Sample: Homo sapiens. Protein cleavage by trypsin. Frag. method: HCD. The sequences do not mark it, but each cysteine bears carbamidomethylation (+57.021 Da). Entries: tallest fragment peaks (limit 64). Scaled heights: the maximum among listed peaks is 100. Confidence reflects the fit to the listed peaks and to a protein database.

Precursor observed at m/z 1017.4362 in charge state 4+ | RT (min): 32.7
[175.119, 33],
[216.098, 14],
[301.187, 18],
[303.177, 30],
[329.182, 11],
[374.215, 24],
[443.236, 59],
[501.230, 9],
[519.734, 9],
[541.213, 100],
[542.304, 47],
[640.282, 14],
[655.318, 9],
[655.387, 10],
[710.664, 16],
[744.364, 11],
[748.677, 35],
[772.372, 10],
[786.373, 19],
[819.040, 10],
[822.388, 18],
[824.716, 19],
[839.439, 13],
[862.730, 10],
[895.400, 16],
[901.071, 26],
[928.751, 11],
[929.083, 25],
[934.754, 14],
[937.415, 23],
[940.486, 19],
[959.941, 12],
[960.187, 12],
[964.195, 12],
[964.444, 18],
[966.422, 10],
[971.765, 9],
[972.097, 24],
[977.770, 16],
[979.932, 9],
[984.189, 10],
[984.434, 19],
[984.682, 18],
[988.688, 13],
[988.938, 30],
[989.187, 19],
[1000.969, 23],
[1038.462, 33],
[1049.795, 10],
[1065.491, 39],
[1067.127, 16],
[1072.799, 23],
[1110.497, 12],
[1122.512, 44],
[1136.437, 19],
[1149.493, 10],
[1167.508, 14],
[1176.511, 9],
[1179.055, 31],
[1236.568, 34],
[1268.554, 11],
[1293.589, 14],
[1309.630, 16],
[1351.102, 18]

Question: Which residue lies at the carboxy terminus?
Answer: Arginine, symbol R.

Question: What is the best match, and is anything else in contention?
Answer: TGGIGDSRPPSFHPHAGGGSQENLDNDTETDS[Phospho]LVS[Phospho]AQR
Posterior probability: 98%

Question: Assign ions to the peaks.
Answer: y1 175.119 | b3 216.098 | a4 301.187 | y2 303.177 | b4 329.182 | y3 374.215 | y4-H3PO4 443.236 | b6 501.230 | y9-H3PO4++ 519.734 | y4 541.213 | y5-H3PO4 542.304 | y5 640.282 | b13++ 655.318 | y6-H3PO4 655.387 | b22+++ 710.664 | b8 744.364 | b23+++ 748.677 | b15++ 772.372 | b24+++ 786.373 | y7-H3PO4 822.388 | b25+++ 824.716 | b26+++ 862.730 | b27+++ 901.071 | b28+++ 934.754 | y8-H3PO4 937.415 | b29+++ 977.770 | b21++ 1000.969 | y9-H3PO4 1038.462 | b31+++ 1049.795 | b22++ 1065.491 | b23++ 1122.512 | y9 1136.437 | y10-H3PO4 1167.508 | b24++ 1179.055 | b25++ 1236.568 | y11-H3PO4 1268.554 | b26++ 1293.589 | b13 1309.630 | b27++ 1351.102

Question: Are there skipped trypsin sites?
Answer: Count: 0.

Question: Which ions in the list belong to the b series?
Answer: b3, b4, b6, b8, b13, b15, b21, b22, b23, b24, b25, b26, b27, b28, b29 and b31.